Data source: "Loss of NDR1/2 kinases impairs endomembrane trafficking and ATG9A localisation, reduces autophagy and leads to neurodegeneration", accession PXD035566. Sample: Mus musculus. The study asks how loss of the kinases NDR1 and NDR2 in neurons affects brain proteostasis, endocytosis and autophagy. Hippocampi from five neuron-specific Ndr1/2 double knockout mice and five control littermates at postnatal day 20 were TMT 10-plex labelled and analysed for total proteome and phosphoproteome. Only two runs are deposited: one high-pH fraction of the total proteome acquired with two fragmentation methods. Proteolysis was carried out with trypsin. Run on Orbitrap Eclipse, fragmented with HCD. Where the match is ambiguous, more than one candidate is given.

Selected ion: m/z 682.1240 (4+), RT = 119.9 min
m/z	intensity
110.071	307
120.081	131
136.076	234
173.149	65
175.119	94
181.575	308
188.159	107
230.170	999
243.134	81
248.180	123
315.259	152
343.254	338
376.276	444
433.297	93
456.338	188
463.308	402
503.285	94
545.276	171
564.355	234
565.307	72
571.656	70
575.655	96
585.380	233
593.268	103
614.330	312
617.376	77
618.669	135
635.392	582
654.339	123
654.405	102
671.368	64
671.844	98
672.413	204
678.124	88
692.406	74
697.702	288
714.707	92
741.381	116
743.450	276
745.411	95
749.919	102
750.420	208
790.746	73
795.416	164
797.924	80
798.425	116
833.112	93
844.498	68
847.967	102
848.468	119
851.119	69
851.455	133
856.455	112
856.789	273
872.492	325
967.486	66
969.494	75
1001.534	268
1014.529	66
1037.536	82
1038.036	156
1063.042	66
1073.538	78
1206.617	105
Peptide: (tmt)-LIESAEELIRDGRYTDATSK(tmt)
Reliability: very high
Mods: a TMT 6/10/11-plex tag on the N-terminus and a TMT 6/10/11-plex tag on K20; Molecular formula: C112[13C]8H199N29[15N]2O40; Calculated monoisotopic mass: 2724.4700 Da; Error: -1.1 ppm; Bonds covered: 15 of 19; Protein: DnaJ homolog subfamily C member 3 (Dnajc3, Q91YW3); Position in protein: 271-290; Residues the ladder does not order: L8-R10, G12-R13, Y14-T15
Fragment matches:
136.076 → Y immonium
230.170 → intact tag
243.134 → int IE
315.259 → a1
343.254 → b1
376.276 → y1
456.338 → b2
463.308 → y2
564.355 → y3
575.655 → y13^3
585.380 → b3
614.330 → y9^2
617.376 → y4-18
618.669 → y14^3
635.392 → y4
654.405 → b4-18
671.844 → y10^2
672.413 → b4
692.406 → b10^2
697.702 → b16^3
741.381 → y11-17^2
743.450 → b5
749.919 → b11^2
750.420 → y5
797.924 → y12-17^2
798.425 → y12-17^2 isotope
844.498 → a6
847.967 → b13-17^2
848.468 → b13-17^2 isotope
872.492 → b6
1001.534 → b7
1014.529 → y7
1037.536 → b16-17^2
1038.036 → b16-17^2 isotope